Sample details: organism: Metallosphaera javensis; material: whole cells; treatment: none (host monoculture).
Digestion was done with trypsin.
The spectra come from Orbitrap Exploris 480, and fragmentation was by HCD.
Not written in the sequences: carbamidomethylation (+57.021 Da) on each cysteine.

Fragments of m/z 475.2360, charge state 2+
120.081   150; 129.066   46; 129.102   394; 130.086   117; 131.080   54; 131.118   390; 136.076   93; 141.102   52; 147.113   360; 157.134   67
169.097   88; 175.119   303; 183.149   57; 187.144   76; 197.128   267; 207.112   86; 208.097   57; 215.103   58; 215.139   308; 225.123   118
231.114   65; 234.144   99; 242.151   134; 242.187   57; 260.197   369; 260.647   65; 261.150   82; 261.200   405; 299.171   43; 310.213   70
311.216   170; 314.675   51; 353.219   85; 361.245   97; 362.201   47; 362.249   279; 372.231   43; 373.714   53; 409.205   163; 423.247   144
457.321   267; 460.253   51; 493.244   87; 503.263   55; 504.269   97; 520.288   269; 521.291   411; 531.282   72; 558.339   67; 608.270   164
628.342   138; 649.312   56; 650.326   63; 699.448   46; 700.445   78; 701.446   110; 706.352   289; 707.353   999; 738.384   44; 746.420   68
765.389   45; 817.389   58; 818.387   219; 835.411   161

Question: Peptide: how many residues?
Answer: 9 residues.

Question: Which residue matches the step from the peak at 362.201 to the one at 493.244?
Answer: The observed gap, 131.043, agrees with the residue mass of methionine (M), 131.040.

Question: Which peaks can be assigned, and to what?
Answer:
- y1 +K, 147.113
- y2 +S, 234.144
- y4 +GA, 362.201
- y5 +M, 493.244
- y6 +D, 608.270
- y1-H2O, 129.102
- y1-NH3, 130.086
- b2-H2O, 225.123
- a2, 215.139

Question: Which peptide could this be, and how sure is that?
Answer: EIVDMGASK, probability 99%

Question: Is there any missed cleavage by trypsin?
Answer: No missed sites.

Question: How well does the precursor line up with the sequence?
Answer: Referenced to the computed m/z of 475.2366, the error is -1.2 ppm.

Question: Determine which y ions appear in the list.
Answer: y1, y2, y4, y5 and y6.

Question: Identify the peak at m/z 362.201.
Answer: mz=362.201; ion=y4; description=the last 4 residues (GASK), charge 1+